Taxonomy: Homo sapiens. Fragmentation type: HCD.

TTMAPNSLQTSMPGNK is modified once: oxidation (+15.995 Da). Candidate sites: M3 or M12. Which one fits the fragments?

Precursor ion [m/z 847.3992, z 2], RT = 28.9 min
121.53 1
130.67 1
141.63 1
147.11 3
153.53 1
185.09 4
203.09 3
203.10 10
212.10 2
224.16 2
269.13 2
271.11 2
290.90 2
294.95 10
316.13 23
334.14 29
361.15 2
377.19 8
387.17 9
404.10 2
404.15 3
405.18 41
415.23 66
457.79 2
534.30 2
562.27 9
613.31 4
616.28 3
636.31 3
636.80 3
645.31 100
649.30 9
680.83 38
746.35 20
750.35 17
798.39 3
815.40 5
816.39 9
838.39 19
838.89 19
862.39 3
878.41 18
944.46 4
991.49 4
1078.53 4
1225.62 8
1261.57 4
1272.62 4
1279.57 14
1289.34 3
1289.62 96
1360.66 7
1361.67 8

The modified residue is M12: TTMAPNSLQTSM(+15.99)PGNK. The site that agrees with b4 at 405.18, y12(2+) at 645.31 and y12 at 1289.62 is M12 and not M3.

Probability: 99%
What each peak is: y1 (147.11); y4 (415.23); y5 (562.27); y6 (649.30); y7 (750.35); y8 (878.41); y9 (991.49); y10 (1078.53); y12 (1289.62); y12(2+) (645.31); y13 (1360.66); y13(2+) (680.83); y14(2+) (746.35); b2 (203.10); b3 (334.14); b4 (405.18); b6 (616.28); b8 (816.39); b9 (944.46); b12 (1279.57); y12-CH4SO (1225.62); y12-CH4SO(2+) (613.31); y12-H2O(2+) (636.31); y12-NH3(2+) (636.80); b2-H2O (185.09); b3-H2O (316.13); b4-H2O (387.17); b8-H2O (798.39); b12-H2O (1261.57); a4 (377.19); p-CH4SO(2+) (815.40); p-H2O(2+) (838.39); p-NH3(2+) (838.89); internal MA (203.09); internal PN (212.10); internal PGN (269.13); y13 13C (1361.67)